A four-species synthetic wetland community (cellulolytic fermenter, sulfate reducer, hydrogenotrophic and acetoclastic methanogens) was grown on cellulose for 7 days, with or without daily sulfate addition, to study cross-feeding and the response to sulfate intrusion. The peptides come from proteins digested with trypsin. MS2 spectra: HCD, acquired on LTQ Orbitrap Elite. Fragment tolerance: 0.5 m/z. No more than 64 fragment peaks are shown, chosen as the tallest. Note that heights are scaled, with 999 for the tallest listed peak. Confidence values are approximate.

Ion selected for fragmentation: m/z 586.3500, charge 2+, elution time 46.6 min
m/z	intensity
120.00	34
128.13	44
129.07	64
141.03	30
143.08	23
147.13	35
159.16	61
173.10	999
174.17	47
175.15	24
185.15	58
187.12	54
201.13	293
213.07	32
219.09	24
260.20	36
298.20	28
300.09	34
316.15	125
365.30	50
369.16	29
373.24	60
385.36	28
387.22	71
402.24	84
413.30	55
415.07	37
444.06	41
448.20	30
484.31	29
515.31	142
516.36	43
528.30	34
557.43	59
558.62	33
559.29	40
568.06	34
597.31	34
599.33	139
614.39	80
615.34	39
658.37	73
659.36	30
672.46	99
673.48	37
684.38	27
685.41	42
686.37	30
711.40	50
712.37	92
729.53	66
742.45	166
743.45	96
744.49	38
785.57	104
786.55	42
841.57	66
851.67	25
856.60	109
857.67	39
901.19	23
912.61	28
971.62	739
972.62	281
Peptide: TVDAIDLAILK
How sure: 0.99
Mods: none
Elemental formula: C53H94N12O17
Monoisotopic mass: 1170.6860 Da
Precursor mass error: -0.5 ppm
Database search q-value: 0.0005
From protein: Endoglucanase F (celCCF, P37698)
Order taken from the database: T1-V2, L7-A8
Fragment ions: 147.13: y1 +K, 260.20: y2 +L, 373.24: y3 +I, 557.43: y5 +LA, 672.46: y6 +D, 785.57: y7 +I, 856.60: y8 +A, 971.62: y9 +D, 201.13: b2 +TV, 316.15: b3 +D, 387.22: b4 +A, 615.34: b6 +ID, 912.61: b9 +LAI, 298.20: b3-H2O, 369.16: b4-H2O, 597.31: b6-H2O, 173.10: a2, 673.48: y6 13C, 786.55: y7 13C, 857.67: y8 13C, 972.62: y9 13C